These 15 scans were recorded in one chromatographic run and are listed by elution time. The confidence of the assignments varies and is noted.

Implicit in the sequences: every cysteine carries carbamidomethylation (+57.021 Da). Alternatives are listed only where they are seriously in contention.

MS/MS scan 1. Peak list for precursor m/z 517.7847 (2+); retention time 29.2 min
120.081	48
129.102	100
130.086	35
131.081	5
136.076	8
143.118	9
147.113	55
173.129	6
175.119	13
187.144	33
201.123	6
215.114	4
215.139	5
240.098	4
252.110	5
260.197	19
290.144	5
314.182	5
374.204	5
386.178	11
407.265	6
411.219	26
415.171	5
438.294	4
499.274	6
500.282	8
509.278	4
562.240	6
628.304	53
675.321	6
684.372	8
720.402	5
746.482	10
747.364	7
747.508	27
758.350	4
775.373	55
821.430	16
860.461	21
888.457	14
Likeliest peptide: not identified

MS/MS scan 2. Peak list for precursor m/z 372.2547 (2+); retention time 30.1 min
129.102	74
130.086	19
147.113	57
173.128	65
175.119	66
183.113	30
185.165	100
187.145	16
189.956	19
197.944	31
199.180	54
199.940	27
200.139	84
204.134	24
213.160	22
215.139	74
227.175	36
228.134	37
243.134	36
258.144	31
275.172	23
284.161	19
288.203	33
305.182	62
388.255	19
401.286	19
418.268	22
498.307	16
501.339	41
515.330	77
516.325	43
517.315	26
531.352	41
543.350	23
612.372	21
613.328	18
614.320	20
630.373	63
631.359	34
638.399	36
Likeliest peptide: VIIITGK [more likely than not, 70%] or VLLITGK [less likely, 20%]
The sequence fits with Ile and with Leu.
Assigned peaks for the first candidate: [(147.11, "y1"), (204.13, "y2"), (305.18, "y3"), (418.27, "y4"), (531.35, "y5"), (213.16, "b2"), (129.10, "y1-H2O"), (130.09, "y1-NH3"), (185.17, "a2")]

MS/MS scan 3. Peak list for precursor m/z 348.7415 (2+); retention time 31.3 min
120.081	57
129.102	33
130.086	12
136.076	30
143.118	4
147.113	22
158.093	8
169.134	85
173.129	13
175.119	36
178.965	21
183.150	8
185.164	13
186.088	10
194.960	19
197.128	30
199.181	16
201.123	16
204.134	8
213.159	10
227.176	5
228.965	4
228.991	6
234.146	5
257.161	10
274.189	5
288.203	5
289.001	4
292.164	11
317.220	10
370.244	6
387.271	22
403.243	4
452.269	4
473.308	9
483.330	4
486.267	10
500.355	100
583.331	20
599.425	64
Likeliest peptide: none found

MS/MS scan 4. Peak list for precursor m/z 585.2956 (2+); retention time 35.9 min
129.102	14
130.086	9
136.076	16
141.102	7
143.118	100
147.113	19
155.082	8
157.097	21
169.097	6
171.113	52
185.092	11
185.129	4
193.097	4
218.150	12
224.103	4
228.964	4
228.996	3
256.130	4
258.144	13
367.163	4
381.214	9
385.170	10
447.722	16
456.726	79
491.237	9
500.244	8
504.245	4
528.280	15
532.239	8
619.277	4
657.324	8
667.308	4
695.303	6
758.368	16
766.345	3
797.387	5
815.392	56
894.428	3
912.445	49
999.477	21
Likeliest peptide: no peptide assigned

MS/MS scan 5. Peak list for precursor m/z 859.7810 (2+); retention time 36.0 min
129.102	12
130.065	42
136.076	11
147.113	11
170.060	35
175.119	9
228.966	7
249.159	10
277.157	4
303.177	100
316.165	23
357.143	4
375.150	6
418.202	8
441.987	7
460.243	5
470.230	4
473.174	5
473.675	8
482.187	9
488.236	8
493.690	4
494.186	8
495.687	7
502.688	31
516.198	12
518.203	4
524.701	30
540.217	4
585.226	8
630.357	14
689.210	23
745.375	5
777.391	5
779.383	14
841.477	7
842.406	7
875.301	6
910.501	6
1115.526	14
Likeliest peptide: none found

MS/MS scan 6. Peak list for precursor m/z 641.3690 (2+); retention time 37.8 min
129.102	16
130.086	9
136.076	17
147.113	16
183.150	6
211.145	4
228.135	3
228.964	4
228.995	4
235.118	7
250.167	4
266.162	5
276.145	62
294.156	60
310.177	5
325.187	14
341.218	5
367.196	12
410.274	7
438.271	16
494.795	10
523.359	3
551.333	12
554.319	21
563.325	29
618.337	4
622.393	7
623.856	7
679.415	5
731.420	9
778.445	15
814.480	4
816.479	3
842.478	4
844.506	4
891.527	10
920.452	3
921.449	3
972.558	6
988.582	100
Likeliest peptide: unknown

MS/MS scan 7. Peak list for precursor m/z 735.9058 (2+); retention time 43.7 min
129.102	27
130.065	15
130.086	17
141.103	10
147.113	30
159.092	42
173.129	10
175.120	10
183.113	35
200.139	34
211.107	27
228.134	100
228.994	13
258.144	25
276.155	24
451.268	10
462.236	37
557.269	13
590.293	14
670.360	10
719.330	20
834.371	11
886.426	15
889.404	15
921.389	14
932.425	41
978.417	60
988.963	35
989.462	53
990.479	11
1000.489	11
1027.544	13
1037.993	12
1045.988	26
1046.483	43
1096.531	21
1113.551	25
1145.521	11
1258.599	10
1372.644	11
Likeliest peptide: unidentified
Some peaks fit a peptide that may have been co-isolated: INLSTRPDESIGSDEQWEK (3+, m/z 735.35): y1 147.11, b2 228.13, y2 276.16, y3 462.24, y4 590.29, y7 921.39, y8 978.42, b10 1113.55

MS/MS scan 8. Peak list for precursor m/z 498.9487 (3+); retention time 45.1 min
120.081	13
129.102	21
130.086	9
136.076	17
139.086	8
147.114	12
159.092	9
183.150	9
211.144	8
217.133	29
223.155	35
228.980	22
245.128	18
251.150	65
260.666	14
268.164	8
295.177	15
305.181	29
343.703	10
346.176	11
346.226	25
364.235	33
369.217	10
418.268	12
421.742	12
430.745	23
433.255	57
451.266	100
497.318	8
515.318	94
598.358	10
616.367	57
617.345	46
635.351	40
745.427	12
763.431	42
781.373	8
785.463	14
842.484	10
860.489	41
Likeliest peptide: QLVTRFPYEITK [less likely, 30%]
Assigned peaks: [(147.11, "y1"), (598.36, "b5"), (745.43, "b6"), (842.48, "b7"), (421.74, "b7^2"), (129.10, "y1-H2O"), (130.09, "y1-NH3"), (120.08, "immonium F"), (136.08, "immonium Y")]

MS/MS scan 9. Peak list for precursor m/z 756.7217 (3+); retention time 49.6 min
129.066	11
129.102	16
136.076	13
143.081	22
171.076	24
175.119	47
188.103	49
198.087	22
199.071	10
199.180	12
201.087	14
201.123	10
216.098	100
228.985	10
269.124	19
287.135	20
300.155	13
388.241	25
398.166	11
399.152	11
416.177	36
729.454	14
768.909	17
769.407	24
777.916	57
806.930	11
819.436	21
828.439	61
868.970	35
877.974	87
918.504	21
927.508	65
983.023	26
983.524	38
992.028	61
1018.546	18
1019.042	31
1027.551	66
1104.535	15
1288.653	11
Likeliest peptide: no peptide assigned

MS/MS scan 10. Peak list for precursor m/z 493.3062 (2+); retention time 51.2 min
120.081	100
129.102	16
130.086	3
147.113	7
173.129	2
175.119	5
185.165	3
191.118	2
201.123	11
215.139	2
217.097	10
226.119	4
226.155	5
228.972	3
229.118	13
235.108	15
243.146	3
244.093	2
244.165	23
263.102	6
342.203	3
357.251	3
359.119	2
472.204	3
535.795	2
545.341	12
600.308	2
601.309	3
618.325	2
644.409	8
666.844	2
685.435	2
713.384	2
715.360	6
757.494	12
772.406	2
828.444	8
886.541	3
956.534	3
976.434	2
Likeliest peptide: VEIVERIK [highly likely, 90%]
Mods: none
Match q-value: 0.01
Residues whose order the peaks leave open: E5-I7
Assigned peaks: [(147.11, "y1"), (545.34, "y4"), (644.41, "y5"), (757.49, "y6"), (886.54, "y7"), (229.12, "b2"), (342.20, "b3"), (129.10, "y1-H2O"), (130.09, "y1-NH3"), (201.12, "a2")]

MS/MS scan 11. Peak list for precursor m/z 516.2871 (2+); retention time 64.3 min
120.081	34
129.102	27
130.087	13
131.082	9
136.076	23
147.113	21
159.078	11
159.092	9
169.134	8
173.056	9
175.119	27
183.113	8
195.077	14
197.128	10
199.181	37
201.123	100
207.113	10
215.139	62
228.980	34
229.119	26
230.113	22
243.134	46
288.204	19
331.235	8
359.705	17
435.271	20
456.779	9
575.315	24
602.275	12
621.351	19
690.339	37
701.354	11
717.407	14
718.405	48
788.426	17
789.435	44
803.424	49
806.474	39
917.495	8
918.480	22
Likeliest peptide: LEAPWFLR [almost certain, 99%]
Mods: none
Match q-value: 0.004
Residues whose order the peaks leave open: none
Assigned peaks: [(175.12, "y1"), (288.20, "y2"), (435.27, "y3"), (621.35, "y4"), (718.41, "y5"), (359.71, "y5^2"), (789.44, "y6"), (918.48, "y7"), (243.13, "b2"), (215.14, "a2"), (120.08, "immonium F"), (159.09, "immonium W")]

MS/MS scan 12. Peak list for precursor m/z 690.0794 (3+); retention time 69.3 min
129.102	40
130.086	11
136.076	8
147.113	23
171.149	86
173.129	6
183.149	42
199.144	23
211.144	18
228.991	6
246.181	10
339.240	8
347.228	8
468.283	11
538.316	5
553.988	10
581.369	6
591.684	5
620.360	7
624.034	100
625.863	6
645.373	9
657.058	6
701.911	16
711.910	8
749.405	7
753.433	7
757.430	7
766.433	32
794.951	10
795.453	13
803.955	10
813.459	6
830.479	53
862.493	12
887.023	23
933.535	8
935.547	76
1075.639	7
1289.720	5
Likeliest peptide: VIPLKEIVDKALETATTVK [highly likely, 90%]
Mods: none
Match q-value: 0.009
Residues whose order the peaks leave open: I2-K10, T14-T16
Assigned peaks: [(147.11, "y1"), (246.18, "y2"), (347.23, "y3"), (620.36, "y6"), (749.41, "y7"), (862.49, "y8"), (933.54, "y9"), (657.06, "y18^3"), (129.10, "y1-H2O"), (130.09, "y1-NH3")]

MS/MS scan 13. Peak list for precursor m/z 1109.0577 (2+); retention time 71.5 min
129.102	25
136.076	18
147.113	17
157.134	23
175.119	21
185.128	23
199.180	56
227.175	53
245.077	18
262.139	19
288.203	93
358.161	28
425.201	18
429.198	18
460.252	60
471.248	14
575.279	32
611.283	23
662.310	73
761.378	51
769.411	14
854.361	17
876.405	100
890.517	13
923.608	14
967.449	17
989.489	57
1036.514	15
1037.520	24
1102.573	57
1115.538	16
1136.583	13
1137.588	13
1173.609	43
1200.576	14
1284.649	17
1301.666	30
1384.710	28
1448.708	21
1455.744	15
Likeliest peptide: none found

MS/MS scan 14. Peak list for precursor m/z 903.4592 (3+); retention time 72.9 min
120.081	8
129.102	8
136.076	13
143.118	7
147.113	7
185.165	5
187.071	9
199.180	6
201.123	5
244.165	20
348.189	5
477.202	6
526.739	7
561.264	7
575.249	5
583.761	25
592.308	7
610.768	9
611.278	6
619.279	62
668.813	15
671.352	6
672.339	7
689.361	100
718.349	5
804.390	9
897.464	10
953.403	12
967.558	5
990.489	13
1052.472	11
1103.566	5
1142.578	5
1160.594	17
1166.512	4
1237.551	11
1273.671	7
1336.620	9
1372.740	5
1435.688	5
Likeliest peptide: unassigned

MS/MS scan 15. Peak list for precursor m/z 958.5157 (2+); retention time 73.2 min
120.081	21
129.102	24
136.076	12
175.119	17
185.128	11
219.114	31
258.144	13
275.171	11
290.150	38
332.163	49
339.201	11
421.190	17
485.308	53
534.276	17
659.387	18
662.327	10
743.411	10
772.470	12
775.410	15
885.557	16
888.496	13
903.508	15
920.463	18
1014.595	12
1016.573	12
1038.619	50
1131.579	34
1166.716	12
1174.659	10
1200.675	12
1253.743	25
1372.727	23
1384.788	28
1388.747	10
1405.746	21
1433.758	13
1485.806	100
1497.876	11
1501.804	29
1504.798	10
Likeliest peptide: ALM[Oxidation]VPTSWEGVQLVTIR [highly likely, 95%]
Mods: oxidation on M3
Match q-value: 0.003
Residues whose order the peaks leave open: A1-L2, T6-S7, G10-I16
Assigned peaks: [(175.12, "y1"), (885.56, "y8"), (1014.60, "y9"), (1200.68, "y10"), (1388.75, "y12"), (1485.81, "y13"), (743.41, "y13^2"), (185.13, "b2"), (332.16, "b3")]

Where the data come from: Recorded for this sample: organism: Metallosphaera javensis and Candidatus Micrarchaeota ARM-1; material: whole cells; treatment: co-culture with symbiont ARM-1. Peptides were produced with trypsin as the protease. The peptide ions were fragmented by HCD; the mass spectrometer was Orbitrap Exploris 480.